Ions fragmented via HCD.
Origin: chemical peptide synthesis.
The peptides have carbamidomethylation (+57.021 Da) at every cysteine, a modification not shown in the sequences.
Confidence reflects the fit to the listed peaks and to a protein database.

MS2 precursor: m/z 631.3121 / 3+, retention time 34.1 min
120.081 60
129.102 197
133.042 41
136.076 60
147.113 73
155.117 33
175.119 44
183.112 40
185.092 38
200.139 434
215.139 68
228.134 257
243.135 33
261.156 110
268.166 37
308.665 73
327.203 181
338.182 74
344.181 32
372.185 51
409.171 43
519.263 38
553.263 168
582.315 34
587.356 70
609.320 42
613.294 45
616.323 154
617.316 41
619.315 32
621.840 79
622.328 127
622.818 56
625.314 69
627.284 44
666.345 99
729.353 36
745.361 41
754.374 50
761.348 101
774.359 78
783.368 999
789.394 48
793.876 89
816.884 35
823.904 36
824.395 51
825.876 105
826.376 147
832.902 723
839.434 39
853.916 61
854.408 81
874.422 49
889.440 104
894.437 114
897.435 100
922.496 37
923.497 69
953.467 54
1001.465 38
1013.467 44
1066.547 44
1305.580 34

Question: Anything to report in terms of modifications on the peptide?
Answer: No, none to report.

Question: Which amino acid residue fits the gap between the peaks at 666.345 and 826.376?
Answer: They sit 160.031 apart, and that matches cysteine (C) with carbamidomethylation (residue mass 160.031).

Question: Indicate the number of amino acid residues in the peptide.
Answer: 15 residues long.

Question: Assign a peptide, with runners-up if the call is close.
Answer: NLVPRDEELCIYENK [0.99]

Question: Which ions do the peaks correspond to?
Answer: 783.368 -> y12(2+); 832.902 -> y13(2+); 200.139 -> a2; 228.134 -> b2; 129.102 -> y1-H2O; 327.203 -> b3; 553.263 -> y4; 826.376 -> y6; 261.156 -> y2; 889.440 -> y14(2+); 666.345 -> y5; 774.359 -> y12-H2O(2+); 147.113 -> y1; 625.314 -> prec-H2O(3+); 215.139 -> int(EL-CO); 136.076 -> imm. Y; 953.467 -> b8; 372.185 -> y3-H2O; 824.395 -> y13-NH3(2+); 1066.547 -> b9; 133.042 -> imm. C(cam); 243.135 -> int(EL)

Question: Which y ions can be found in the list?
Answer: y1, y2, y4, y5, y6, y12, y13 and y14.